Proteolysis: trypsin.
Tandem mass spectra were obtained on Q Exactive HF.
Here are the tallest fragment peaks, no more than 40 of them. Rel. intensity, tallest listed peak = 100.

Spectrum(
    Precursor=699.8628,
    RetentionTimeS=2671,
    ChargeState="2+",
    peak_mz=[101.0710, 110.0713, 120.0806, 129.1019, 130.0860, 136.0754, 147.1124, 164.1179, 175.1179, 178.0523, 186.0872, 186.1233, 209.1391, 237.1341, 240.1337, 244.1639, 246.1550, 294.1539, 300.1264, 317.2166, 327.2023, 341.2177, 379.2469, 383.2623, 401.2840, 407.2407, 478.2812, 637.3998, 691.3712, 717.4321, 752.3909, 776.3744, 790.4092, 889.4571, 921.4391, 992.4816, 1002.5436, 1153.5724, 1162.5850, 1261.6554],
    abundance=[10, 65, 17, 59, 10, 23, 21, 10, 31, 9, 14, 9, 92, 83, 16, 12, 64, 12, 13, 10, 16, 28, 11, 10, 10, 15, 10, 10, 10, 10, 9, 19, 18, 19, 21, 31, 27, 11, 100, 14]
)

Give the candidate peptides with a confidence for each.
HVGIAMSGLTADAR
Reliability: high

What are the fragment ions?
110.07 imm. H
175.12 y1
209.14 a2
237.13 b2
246.16 y2
294.15 b3
341.22 int. VGIA
379.25 a4
407.24 b4
478.28 b5
790.41 y8
921.44 y9
992.48 y10
1153.57 b12
1162.59 y12
1261.66 y13